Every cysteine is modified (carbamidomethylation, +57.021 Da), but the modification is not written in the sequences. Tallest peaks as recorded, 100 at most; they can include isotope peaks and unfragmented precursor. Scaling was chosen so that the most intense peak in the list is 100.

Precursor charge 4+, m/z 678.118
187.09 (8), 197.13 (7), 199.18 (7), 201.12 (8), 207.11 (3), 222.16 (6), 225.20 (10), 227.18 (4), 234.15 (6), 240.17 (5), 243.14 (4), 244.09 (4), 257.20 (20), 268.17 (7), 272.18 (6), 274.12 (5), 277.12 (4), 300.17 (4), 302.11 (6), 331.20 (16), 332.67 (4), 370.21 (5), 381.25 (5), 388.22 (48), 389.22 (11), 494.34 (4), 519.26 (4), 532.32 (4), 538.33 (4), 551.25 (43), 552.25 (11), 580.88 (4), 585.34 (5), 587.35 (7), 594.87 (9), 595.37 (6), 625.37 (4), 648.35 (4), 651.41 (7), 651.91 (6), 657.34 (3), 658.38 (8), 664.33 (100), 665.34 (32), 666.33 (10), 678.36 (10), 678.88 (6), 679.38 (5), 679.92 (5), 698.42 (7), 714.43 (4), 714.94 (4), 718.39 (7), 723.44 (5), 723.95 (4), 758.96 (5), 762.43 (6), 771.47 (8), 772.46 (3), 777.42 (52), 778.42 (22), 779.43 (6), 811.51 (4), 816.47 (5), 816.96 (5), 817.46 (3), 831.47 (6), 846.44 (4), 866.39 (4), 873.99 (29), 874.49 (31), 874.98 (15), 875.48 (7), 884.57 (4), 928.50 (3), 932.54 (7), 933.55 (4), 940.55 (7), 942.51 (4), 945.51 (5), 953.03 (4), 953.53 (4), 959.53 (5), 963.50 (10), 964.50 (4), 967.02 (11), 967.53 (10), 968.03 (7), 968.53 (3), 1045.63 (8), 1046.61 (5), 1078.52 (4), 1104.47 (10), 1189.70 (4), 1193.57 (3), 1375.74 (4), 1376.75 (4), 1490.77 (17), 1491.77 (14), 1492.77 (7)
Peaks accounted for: {"197.13": "int(PV)", "199.18": "int(LL-CO)", "227.18": "int(LL)", "234.15": "y2", "240.17": "b2-NH3", "257.20": "b2", "268.17": "int(PVA)", "272.18": "int(WL-CO)", "277.12": "int(LM[+31.9898])", "300.17": "int(WL)", "331.20": "y3", "332.67": "y6^2+", "370.21": "y4-H2O", "381.25": "int(PVAL)", "388.22": "y4", "389.22": "y4 13C", "494.34": "int(PVALL)", "538.33": "b10^2+", "551.25": "y5", "552.25": "y5 13C", "594.87": "b11^2+", "595.37": "b11^2+ 13C", "625.37": "int(PVALLM)", "651.41": "b12^2+", "664.33": "y6", "665.34": "y6 13C", "666.33": "y6 13C2", "679.92": "b13^2+", "714.43": "b14-H2O^2+", "723.44": "b14^2+", "758.96": "b15^2+", "777.42": "y7", "778.42": "y7 13C", "779.43": "y7 13C2", "816.47": "b16^2+", "873.99": "b17^2+", "874.49": "b17^2+ 13C", "874.98": "b17^2+ 13C2", "875.48": "b17^2+ 13C3", "963.50": "y8", "964.50": "y8 13C", "967.02": "b18^2+", "967.53": "b18^2+ 13C", "968.03": "b18^2+ 13C2", "968.53": "b18^2+ 13C3", "1078.52": "y9"}
Possible identities:
1. KKPVALLMHGLLGSADDWLLM[+31.9898]GPSK, 0.90
Calculated mass: 2708.4394 Da
Bonds covered: 15 of 24
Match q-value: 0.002
Taxon: Bombyx mori
Neutral mass: 2708.443 Da
Order not shown by the fragments: P3-G10, S24-K25

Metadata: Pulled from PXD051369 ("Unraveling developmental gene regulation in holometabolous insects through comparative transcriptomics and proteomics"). The sample analysed here came from Bombyx mori. Conditions of this sample: material: whole animal; time: egg, freshly laid (white); stage: egg. The sample was digested using trypsin. Spectra were recorded on Orbitrap Exploris 480 using HCD fragmentation.